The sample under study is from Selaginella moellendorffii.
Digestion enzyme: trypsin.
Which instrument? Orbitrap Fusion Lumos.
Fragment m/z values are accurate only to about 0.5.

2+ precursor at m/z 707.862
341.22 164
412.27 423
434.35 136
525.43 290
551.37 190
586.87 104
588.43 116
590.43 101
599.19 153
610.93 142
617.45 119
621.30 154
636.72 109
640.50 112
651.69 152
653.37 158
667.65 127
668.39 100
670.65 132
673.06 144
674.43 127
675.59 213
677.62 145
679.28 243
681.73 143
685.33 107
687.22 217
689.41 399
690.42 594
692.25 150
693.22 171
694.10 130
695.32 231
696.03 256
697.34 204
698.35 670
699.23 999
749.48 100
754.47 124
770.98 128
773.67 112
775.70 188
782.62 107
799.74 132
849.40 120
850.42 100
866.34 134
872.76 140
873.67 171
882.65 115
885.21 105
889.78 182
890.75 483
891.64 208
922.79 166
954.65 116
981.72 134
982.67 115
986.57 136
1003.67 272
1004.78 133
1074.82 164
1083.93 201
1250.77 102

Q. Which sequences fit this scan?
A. (ac)-AQVAIDANGVESAK
Assignment confidence: 99%
Close rivals: n/a

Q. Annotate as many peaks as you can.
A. 434.35 [y4]; 590.43 [y6]; 775.70 [y8]; 890.75 [y9]; 1003.67 [y10]; 1074.82 [y11]; 651.69 [y13²⁺]; 341.22 [b3]; 412.27 [b4]; 525.43 [b5]; 640.50 [b6]; 882.65 [b9]; 981.72 [b10]; 1250.77 [b13-H2O]; 699.23 [precursor-H2O²⁺]; 891.64 [y9 iso1]; 1004.78 [y10 iso1]

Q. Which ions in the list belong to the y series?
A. y4, y6, y8, y9, y10, y11 and y13.